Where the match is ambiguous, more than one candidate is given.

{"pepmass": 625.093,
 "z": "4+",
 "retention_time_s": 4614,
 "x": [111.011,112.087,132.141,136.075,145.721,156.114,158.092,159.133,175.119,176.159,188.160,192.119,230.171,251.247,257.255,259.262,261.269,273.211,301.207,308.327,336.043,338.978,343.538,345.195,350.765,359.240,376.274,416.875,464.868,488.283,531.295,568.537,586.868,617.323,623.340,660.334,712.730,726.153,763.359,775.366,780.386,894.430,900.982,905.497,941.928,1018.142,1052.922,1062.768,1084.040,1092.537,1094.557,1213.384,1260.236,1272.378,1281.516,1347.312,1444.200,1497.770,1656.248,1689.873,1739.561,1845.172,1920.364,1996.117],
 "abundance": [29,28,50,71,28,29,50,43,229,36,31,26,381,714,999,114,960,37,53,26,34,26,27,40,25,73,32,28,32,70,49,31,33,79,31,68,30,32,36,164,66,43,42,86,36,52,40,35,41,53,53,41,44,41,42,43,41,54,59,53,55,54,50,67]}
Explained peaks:
  175.119 y1
  359.240 y3
  488.283 y4
  617.323 y5
  780.386 y6
  894.430 y7
  301.207 b1
  531.295 b3
  660.334 b4
  775.366 b5
  158.092 y1-NH3
  763.359 y6-NH3
  273.211 a1
  112.087 imm(R-NH3)
  136.075 imm(Y)
  230.171 cleaved tag
Suggested sequence: [+229.1629]-ATEEDK[+229.1629]NK[+229.1629]NYEEALR
Reliability: 0.99
Molecular formula: C99[13C]12H180N25[15N]3O36 | Calculated monoisotopic mass: 2496.3429 Da | Backbone bonds with an ion: 10 of 14 | From protein: vesicle-fusing ATPase (MGAL_10B041428, A0A8B6GF72) | Residues: 31-45 | Neutral mass: 2496.343 Da | Residues whose order the peaks leave open: T2-E3, K6-K8, A13-L14

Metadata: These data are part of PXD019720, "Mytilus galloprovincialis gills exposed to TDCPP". Species of origin: Mytilus galloprovincialis. Mediterranean mussels were exposed for 7 and 28 days to seawater (control), an acetone solvent control, or 10 µg/L of the flame retardant TDCPP, and their gill proteomes were compared. Gill protein pools from the six treatments were labelled with TMT 6-plex, with one pool per treatment in each of three multiplexed experiments. Each experiment was split into eight high-pH reversed-phase fractions. Cleavage enzyme: trypsin. The experiment used LTQ Orbitrap Elite as its mass spectrometer.